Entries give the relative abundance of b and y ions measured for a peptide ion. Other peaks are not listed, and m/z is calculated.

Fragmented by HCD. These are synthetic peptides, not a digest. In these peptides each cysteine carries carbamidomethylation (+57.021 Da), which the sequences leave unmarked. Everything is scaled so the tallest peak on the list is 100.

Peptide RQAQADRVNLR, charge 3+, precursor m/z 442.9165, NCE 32
175.119 67 y(1)
242.635 7 b(4)^2
285.167 13 b(2)
288.203 13 y(2)
329.211 100 y(5)^2
356.204 33 b(3)
402.246 47 y(3)
413.718 27 b(7)^2
463.252 7 b(8)^2
484.263 40 b(4)
486.273 13 y(8)^2
501.314 60 y(4)
520.273 80 b(9)^2
521.791 47 y(9)^2
555.300 20 b(5)
576.815 27 b(10)^2
585.821 100 y(10)^2
670.327 53 b(6)

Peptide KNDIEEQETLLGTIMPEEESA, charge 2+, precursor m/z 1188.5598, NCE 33
177.087 9 y(2)
306.130 2 y(3)
435.172 5 y(4)
471.256 5 b(4)
600.299 6 b(5)
600.791 3 b(10)^2
657.333 2 b(11)^2
661.268 100 y(6)
685.844 1 b(12)^2
729.341 7 b(6)
736.367 2 b(13)^2
792.308 28 y(7)
857.400 8 b(7)
905.392 2 y(8)
986.443 9 b(8)
1063.461 2 y(10)
1087.490 7 b(9)
1176.545 1 y(11)
1200.574 16 b(10)
1313.658 12 b(11)
1370.680 2 b(12)
1471.728 2 b(13)

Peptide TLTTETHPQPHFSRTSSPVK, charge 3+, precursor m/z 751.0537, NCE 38
147.113 61 y(1)
215.139 100 b(2)
246.181 4 y(2)
316.187 18 b(3)
343.234 29 y(3)
430.266 5 y(4)
573.307 18 y(10)^2
621.833 62 y(11)^2
647.325 5 b(6)
734.389 79 y(13)^2
802.918 8 y(14)^2
853.442 21 y(15)^2
861.479 13 y(8)
881.436 4 b(8)
917.963 15 y(16)^2
968.487 30 y(17)^2
1008.547 32 y(9)
1019.011 41 y(18)^2
1145.606 13 y(10)
1242.659 89 y(11)
1370.718 7 y(12)
1467.770 67 y(13)

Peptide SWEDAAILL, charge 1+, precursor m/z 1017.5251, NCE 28
245.186 4 y(2)
274.119 19 b(2)
403.161 10 b(3)
518.188 15 b(4)
589.225 27 b(5)
660.262 100 b(6)
773.346 48 b(7)
886.430 17 b(8)

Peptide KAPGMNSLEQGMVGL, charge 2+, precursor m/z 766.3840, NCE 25
132.102 13 y(1)
189.123 21 y(2)
200.139 32 b(2)
288.192 53 y(3)
476.254 8 y(5)
485.254 6 b(5)
528.761 5 b(10)^2
557.271 82 b(11)^2
599.297 5 b(6)
604.312 14 y(6)
622.792 97 b(12)^2
672.326 100 b(13)^2
686.329 8 b(7)
700.837 66 b(14)^2
733.355 5 y(7)
799.413 14 b(8)
928.456 15 b(9)
1056.514 18 b(10)
1113.536 22 b(11)
1244.576 54 b(12)
1332.629 16 y(13)
1343.645 5 b(13)